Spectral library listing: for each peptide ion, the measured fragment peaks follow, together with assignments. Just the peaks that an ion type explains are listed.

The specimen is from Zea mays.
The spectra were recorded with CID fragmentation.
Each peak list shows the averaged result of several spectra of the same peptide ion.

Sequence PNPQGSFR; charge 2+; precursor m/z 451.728
	(691.341 1000) <y(6)+>
	(466.234 231) <y(4)+>
	(805.382 187) <y(7)+>
	(594.288 180) <y(5)+>
	(577.266 133) <y(5)-NH3+>
	(346.173 88) <y(6)++>
	(674.322 76) <y(6)-NH3+>
	(409.216 52) <y(3)+>
	(212.097 44) <b(2)+>
	(578.262 43) <y(5)-NH3+ isotope>
	(420.175 23) <b(4)-NH3+>
	(673.330 18) <y(6)-H2O+>
	(305.155 17) <y(2)-NH3+>
	(788.350 14) <y(7)-NH3+>
	(337.658 14) <y(6)-NH3++>
	(392.188 13) <y(3)-NH3+>
	(292.122 11) <b(3)-NH3+>
Assignment confidence: firm

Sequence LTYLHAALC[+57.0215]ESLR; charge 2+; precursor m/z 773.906
	(919.455 1000) <y(8)+>
	(848.414 915) <y(7)+>
	(628.331 643) <b(5)+>
	(717.351 614) <y(12)++>
	(1057.515 540) <y(9)+ isotope>
	(1056.513 497) <y(9)+>
	(585.296 444) <y(10)++>
	(528.757 392) <y(9)++>
	(666.829 380) <y(11)++>
	(699.375 322) <b(6)+>
	(764.886 314) <parent-H2O++>
	(777.380 294) <y(6)+>
	(664.295 258) <y(5)+>
	(600.340 229) <a(5)+>
	(770.406 181) <b(7)+>
	(378.200 168) <b(3)+>
	(671.370 165) <a(6)+>
	(360.185 149) <b(3)-H2O+>
	(1169.597 132) <y(10)+>
	(752.393 126) <b(7)-H2O+>
	(681.354 104) <b(6)-H2O+>
	(883.488 80) <b(8)+>
	(504.275 56) <y(4)+>
	(375.237 54) <y(3)+>
Assignment confidence: firm

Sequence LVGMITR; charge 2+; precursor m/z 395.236
	(577.302 1000) <y(5)+>
	(676.371 319) <y(6)+>
	(560.276 70) <y(5)-NH3+>
	(389.241 65) <y(3)+>
	(259.134 57) <y(2)-NH3+>
	(520.281 51) <y(4)+>
	(372.220 45) <y(3)-NH3+>
	(503.254 33) <y(4)-NH3+>
	(185.162 29) <a(2)+>
	(559.292 22) <y(5)-H2O+>
	(403.190 18) <internal-GMIT>
	(302.146 17) <internal-GMI>
	(276.165 14) <y(2)+>
Assignment confidence: firm

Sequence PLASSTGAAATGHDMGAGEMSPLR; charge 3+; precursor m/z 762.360
	(1037.953 1000) <y(22)++>
	(1002.438 783) <y(21)++>
	(211.141 652) <b(2)+>
	(917.442 629) <y(9)+>
	(619.279 425) <b(14)++>
	(958.928 304) <y(20)++>
	(765.828 250) <y(15)++ isotope>
	(1048.477 243) <y(10)+>
	(789.375 216) <y(7)+>
	(756.351 172) <parent-H2O+++>
	(765.337 162) <y(15)++>
	(730.327 152) <y(23)+++ isotope>
	(1095.004 148) <y(23)++ isotope>
	(836.371 125) <y(17)++>
	(650.795 120) <y(12)++>
	(729.826 118) <y(14)++>
	(860.402 113) <y(8)+>
	(864.883 106) <y(18)++>
	(1163.499 102) <y(11)+>
	(684.801 99) <b(15)++>
	(619.788 99) <b(14)++ isotope>
	(1094.488 97) <y(23)++>
	(385.244 86) <y(3)+>
	(748.836 84) <b(17)++>
	(915.403 74) <y(19)++>
	(729.991 67) <y(23)+++>
	(557.281 62) <b(6)+>
	(369.206 52) <b(4)+>
	(651.288 26) <y(12)++ isotope>
Assignment confidence: firm

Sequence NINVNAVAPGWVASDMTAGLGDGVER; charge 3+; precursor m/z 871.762
	(802.393 1000) <y(8)+>
	(796.419 965) <b(8)+>
	(632.291 958) <y(6)+>
	(725.384 794) <b(7)+>
	(873.430 500) <y(9)+>
	(779.395 376) <b(8)-NH3+>
	(909.415 360) <y(18)++>
	(974.478 344) <y(10)+>
	(626.315 310) <b(6)+>
	(708.356 268) <b(7)-NH3+>
	(745.374 240) <y(7)+>
	(944.933 236) <y(19)++>
	(441.238 178) <b(4)+>
	(575.269 151) <y(5)+>
	(460.244 124) <y(4)+>
	(1136.570 118) <b(11)+>
	(697.391 113) <a(7)+>
	(1308.584 99) <y(13)+ isotope>
	(1105.521 98) <y(11)+>
	(1378.615 94) <y(14)+>
	(342.168 94) <b(3)+>
	(555.281 93) <b(5)+>
	(1307.581 91) <y(13)+>
	(950.490 90) <b(10)+>
	(1220.547 89) <y(12)+>
	(936.435 88) <y(19)-H2O++ isotope>
	(739.343 80) <y(15)++>
	(900.409 73) <y(18)-H2O++>
	(689.812 71) <y(14)++>
	(598.315 59) <a(6)+>
	(768.428 51) <a(8)+>
	(935.932 48) <y(19)-H2O++>
Assignment confidence: firm

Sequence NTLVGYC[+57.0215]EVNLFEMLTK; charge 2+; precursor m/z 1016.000
	(329.176 1000) <b(3)+>
	(428.243 993) <b(4)+>
	(648.325 603) <b(6)+>
	(485.265 557) <b(5)+>
	(1007.479 518) <parent-NH3++>
	(621.320 455) <y(5)+>
	(301.181 448) <a(3)+>
	(852.403 431) <y(14)++ isotope>
	(995.510 409) <y(8)+>
	(768.386 403) <y(6)+>
	(1383.653 370) <y(11)+>
	(492.279 340) <y(4)+>
	(851.899 315) <y(14)++>
	(908.439 310) <y(15)++>
	(361.239 293) <y(3)+>
	(881.469 265) <y(7)+>
	(630.313 252) <b(6)-H2O+>
	(631.301 246) <b(6)-NH3+>
	(1223.620 240) <y(10)+>
	(937.399 205) <b(8)+>
	(1603.726 204) <y(13)+>
	(1604.750 197) <y(13)+ isotope>
	(1095.580 180) <y(9)+ isotope>
	(1094.575 174) <y(9)+>
Assignment confidence: firm